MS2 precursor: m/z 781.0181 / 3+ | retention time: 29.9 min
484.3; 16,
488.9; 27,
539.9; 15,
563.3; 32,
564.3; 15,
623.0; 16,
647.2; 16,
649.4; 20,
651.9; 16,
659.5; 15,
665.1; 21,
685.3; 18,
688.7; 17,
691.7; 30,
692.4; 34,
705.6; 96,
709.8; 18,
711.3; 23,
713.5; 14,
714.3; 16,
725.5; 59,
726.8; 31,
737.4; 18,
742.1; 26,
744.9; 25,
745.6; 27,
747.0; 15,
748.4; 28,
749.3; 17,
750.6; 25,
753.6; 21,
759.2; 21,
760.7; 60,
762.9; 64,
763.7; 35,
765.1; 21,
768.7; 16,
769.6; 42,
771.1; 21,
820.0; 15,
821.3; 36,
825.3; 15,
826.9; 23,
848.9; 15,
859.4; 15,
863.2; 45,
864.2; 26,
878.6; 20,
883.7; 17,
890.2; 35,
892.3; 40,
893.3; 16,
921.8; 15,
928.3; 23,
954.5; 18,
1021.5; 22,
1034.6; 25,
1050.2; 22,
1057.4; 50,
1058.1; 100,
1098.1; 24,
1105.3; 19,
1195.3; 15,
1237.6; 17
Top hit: LNPHRENDGASEEAEESGSQGK [90%]
Chemical formula: C92H145N31O41
Calculated mass: 2340.0214 Da
Neutral mass: 2340.032 Da
Order taken from the database: L1-N2, P3-D8, G9-A10, S11-E12, S17-G21
Interpreted peaks: {"488.9": "b8 2+", "563.3": "y6", "564.3": "y6 iso1", "692.4": "y7", "705.6": "y20 3+", "725.5": "b13 2+", "760.7": "b14 2+", "821.3": "y8", "825.3": "b15 2+", "890.2": "b16 2+", "892.3": "y9", "893.3": "y9 iso1", "1021.5": "y10", "1057.4": "y20 2+", "1098.1": "b21 2+", "1237.6": "y12"}

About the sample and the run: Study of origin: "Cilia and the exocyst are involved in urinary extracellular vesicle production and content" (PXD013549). The material is from Canis lupus familiaris. Experimental condition: strain: MDCK; material: extracellular vesicles from conditioned medium; medium: MEM with 5% exosome-depleted FBS; extract: ultracentrifugation pellet, tryptic digest. Protease used: trypsin. Instrument for these spectra: LTQ Orbitrap Elite. Fragment m/z values are accurate only to about 0.5.